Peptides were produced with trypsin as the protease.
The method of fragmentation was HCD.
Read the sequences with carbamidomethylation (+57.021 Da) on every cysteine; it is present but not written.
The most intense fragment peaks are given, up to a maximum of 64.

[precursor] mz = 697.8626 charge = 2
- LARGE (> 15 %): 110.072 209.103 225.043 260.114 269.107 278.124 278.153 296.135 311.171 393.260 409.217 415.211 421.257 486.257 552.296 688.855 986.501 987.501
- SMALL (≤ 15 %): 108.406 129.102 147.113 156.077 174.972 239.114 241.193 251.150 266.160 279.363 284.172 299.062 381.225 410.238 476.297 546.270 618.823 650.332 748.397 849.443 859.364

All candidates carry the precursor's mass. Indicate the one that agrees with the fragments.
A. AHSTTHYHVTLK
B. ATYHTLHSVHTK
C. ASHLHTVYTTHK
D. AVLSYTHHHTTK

Final answer: C, ASHLHTVYTTHK. Totals of matched b and y ions: 3 for A, 1 for B, 9 for C and 1 for D.

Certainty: very high
Fragment annotation:
110.072  H immonium
296.135  b3
987.501  y8 iso1
986.501  y8
278.124  b3-18
409.217  b4
688.855  precursor-18^2
849.443  y7
618.823  y10^2
284.172  y2
147.113  y1
239.114  internal-HT
266.160  y2-18
748.397  y6
251.150  internal-HL
546.270  b5
129.102  y1-18
381.225  a4